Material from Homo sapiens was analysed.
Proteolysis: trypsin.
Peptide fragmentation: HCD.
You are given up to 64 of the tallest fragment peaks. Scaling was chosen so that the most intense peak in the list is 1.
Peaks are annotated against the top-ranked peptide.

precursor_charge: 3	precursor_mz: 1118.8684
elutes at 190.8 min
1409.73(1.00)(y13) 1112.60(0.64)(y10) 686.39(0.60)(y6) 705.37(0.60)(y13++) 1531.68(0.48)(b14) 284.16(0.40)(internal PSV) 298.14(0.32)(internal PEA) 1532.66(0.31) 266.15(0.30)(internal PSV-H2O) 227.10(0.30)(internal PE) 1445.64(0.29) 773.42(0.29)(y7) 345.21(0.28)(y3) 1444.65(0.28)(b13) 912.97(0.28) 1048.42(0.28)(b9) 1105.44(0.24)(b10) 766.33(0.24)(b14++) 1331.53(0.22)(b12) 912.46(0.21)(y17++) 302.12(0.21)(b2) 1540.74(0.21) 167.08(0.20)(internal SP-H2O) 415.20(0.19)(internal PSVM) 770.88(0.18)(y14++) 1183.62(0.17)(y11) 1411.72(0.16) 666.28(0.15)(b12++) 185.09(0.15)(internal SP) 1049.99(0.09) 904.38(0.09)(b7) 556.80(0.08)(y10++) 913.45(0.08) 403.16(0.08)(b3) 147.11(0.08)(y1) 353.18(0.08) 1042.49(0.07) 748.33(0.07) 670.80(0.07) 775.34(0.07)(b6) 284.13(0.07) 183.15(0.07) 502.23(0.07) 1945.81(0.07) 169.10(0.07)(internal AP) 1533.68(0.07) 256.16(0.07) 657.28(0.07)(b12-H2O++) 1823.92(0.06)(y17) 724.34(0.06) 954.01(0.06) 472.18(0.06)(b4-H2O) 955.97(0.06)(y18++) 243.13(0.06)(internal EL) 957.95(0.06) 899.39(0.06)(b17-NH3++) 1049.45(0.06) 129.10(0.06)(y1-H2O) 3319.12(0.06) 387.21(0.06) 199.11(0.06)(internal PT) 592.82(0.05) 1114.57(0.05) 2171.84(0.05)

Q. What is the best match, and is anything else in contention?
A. [Acetyl]-MQTSEREGSGPELSPSVMPEAPLESPPFPTK
Est. probability: 99%

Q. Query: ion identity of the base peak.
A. Peak m/z 1409.73 -> y13: the last 13 residues (PEAPLESPPFPTK), charge 1+.

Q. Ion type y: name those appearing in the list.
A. y1, y3, y6, y7, y10, y11, y13, y14, y17 and y18.

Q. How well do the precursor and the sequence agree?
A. The calculated m/z is 1118.8671, so the error is +1.1 ppm.